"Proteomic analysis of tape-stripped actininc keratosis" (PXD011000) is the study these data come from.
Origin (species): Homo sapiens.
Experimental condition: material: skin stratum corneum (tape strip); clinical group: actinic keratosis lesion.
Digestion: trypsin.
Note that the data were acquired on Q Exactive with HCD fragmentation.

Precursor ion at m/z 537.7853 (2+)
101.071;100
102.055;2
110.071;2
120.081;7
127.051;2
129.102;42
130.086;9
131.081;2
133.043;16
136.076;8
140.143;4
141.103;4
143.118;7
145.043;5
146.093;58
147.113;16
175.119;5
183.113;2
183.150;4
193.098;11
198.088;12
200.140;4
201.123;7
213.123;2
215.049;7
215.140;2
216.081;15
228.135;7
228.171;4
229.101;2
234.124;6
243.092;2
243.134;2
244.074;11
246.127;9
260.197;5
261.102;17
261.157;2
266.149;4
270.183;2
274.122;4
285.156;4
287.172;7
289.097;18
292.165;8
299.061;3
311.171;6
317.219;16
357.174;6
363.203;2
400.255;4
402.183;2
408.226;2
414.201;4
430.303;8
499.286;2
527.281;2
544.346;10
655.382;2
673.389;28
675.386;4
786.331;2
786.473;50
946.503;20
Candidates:
#1 (cam)-AC(cam)LENLGLK [0.90]
Modified residues: carbamidomethylation on the N-terminus and carbamidomethylation on C2
Chemical formula: C45H79N13O15S
Calculated mass: 1073.5539 Da
Error: +2.0 ppm
Explained intensity: 62%
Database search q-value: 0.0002
Protein: Serpin B5 (SERPINB5, P36952)
Position in protein: 286-294
Organism: Homo sapiens
Assignments:
- y(1) +K, 147.11
- y(2) +L, 260.20
- y(3) +G, 317.22
- y(4) +L, 430.30
- y(5) +N, 544.35
- y(6) +E, 673.39
- y(7) +L, 786.47
- y(8) +C(cam), 946.50
- b(2) +(cam)-AC(cam), 289.10
- b(3) +L, 402.18
- y(1)-H2O, 129.10
- y(1)-NH3, 130.09
- y(6)-H2O, 655.38
- a(1), 101.07
- a(2), 261.10
- int NL-CO, 200.14
- int LE-CO, 215.14
- int NL, 228.14
- int LE, 243.13
- int C(cam)L-CO, 246.13
- int C(cam)L, 274.12
- int NLG, 285.16
- int ENLG, 414.20
- immonium E, 102.06
- immonium C(cam), 133.04